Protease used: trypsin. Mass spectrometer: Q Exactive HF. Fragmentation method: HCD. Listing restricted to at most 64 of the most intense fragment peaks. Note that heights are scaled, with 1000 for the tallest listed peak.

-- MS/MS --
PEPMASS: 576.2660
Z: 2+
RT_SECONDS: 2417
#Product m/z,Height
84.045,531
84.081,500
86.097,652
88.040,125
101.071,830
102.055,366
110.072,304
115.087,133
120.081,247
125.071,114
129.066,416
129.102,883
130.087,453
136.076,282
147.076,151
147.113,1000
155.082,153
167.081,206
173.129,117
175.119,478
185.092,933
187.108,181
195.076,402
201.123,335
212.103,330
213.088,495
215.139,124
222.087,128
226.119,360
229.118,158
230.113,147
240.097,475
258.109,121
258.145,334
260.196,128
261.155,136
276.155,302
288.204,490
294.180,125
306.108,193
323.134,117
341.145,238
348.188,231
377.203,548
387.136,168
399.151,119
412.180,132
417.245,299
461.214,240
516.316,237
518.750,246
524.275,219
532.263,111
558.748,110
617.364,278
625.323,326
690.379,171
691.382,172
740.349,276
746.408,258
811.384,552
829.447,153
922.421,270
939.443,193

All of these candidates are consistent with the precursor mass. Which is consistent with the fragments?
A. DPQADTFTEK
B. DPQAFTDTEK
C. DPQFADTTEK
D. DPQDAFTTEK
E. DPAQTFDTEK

A, that is, DPQADTFTEK. Matched b and y ions stand at 12 for A, 10 for B, 8 for C, 9 for D and 8 for E.

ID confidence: 0.99
What each peak is:
  147.11 y1
  276.16 y2
  377.20 y3
  524.28 y4
  625.32 y5
  740.35 y6
  811.38 y7
  939.44 y8
  518.75 y9^2+
  213.09 b2
  341.15 b3
  412.18 b4
  129.10 y1-18
  130.09 y1-17
  258.15 y2-18
  922.42 y8-17
  461.21 y8-18^2+
  195.08 b2-18
  323.13 b3-18
  88.04 a1
  185.09 a2
  84.05 immonium E-18
  84.08 immonium K-17
  101.07 immonium Q
  102.06 immonium E
  120.08 immonium F